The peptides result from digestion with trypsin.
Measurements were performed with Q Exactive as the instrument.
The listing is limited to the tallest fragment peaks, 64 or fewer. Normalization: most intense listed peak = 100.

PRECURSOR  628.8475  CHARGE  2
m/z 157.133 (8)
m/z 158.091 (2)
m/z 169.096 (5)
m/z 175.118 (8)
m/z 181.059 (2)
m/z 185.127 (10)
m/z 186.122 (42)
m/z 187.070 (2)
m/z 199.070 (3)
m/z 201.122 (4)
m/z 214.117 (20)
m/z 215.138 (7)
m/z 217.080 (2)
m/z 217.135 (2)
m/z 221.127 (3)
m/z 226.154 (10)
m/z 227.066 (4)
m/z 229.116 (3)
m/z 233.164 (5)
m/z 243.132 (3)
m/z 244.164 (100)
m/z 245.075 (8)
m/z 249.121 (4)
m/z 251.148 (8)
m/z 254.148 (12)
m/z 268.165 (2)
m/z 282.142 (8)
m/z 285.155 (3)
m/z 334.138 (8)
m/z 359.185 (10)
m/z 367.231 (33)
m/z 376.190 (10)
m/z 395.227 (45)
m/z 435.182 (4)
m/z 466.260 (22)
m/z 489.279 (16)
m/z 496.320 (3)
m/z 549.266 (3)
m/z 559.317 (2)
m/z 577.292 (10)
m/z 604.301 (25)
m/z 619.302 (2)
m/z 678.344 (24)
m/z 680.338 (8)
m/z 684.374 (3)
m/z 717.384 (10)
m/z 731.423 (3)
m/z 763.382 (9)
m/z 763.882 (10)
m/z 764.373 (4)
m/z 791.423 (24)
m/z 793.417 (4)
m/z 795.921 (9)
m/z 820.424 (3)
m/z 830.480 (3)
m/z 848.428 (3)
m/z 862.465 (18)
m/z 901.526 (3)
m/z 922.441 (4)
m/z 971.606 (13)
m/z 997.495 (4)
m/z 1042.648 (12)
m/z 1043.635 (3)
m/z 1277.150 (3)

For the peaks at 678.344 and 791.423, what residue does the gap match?
Between the peaks lies a gap of 113.079, matching leucine or isoleucine (L/I), for which the residue mass is 113.084.

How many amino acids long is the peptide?
Length: 12 residues.

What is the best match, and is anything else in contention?
[Gln->pyro-Glu]-QGILALTFADPK
Conf.: very strong

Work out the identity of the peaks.
157.133 internal LA-CO | 185.127 internal LA | 187.070 internal AD | 215.138 internal LT | 221.127 internal TF-CO | 226.154 y2-H2O | 244.164 y2 | 249.121 internal TF | 254.148 a3 | 282.142 b3 | 334.138 internal FAD | 359.185 y3 | 367.231 a4 | 395.227 b4 | 435.182 internal TFAD | 466.260 b5 | 577.292 y5 | 678.344 y6 | 791.423 y7 | 862.465 y8

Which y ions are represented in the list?
y2, y3, y5, y6, y7 and y8.